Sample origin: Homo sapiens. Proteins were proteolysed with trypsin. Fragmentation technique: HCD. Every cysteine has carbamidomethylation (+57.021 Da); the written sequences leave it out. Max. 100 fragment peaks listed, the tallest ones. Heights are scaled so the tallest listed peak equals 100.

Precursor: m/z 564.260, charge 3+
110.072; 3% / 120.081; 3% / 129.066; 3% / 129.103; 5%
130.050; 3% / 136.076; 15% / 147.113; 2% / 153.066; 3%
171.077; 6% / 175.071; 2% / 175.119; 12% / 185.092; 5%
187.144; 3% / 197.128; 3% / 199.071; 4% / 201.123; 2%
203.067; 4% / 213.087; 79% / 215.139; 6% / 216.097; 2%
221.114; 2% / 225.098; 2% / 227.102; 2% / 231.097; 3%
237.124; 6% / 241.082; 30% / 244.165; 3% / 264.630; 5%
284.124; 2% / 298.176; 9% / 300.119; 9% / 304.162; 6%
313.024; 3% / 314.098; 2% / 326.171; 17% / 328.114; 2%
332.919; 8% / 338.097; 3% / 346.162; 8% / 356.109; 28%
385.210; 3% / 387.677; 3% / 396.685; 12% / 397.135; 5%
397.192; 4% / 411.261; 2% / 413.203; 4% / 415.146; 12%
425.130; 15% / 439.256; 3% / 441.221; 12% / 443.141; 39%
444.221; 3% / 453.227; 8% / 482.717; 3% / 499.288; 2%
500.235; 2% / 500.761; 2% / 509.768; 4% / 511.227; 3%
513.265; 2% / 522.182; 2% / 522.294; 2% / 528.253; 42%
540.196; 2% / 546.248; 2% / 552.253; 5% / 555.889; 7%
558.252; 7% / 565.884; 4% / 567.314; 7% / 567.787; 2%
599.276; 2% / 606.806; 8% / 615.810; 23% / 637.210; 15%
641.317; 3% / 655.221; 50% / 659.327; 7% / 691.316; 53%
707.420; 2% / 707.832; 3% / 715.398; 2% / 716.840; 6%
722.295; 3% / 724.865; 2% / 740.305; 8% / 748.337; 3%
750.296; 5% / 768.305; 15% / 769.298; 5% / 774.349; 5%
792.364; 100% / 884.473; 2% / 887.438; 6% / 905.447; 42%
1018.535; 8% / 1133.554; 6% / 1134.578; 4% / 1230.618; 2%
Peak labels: 175.119: y_1 | 304.162: y_2 | 441.221: y_3 | 221.114: y_3++ | 528.253: y_4 | 264.630: y_4++ | 691.316: y_5 | 346.162: y_5++ | 792.364: y_6 | 396.685: y_6++ | 905.447: y_7 | 453.227: y_7++ | 1018.535: y_8 | 509.768: y_8++ | 1133.554: y_9 | 1230.618: y_10 | 615.810: y_10++ | 659.327: y_11++ | 716.840: y_12++ | 130.050: b_1 | 511.227: y_4-NH3 | 774.349: y_6-H2O | 387.677: y_6-H2O++ | 887.438: y_7-H2O | 444.221: y_7-H2O++ | 500.761: y_8-H2O++ | 606.806: y_10-H2O++ | 707.832: y_12-H2O++ | 241.082: b_2-H2O | 356.109: b_3-H2O | 443.141: b_4-H2O | 540.196: b_5-H2O | 655.221: b_6-H2O | 768.305: b_7-H2O | 231.097: a_2 | 558.252: precursor-H2O+++ | 175.071: int DS-CO | 185.092: int SP | 187.144: int LT-CO | 197.128: int LT-H2O | 203.067: int DS | 213.087: int PD | 215.139: int LT | 225.098: int SH | 300.119: int DSP | 326.171: int PDI | 413.203: int SPDI | 415.146: int DSPD | 439.256: int PDIL | 110.072: imm. H | 136.076: imm. Y
Leading candidate: (ac)-SEDSPDILTYSHER
Confidence in the match: near certain, 99%
PTMs: acetylation on the N-terminus
Calculated mass: 1689.7482 Da
Matched intensity: 79%
Cleavages seen: 13 of 13
From protein: Fanconi anemia group M protein (FANCM, Q8IYD8)
Residues: 271-284
Protein's organism: Homo sapiens
Order not fixed by the main ion series: none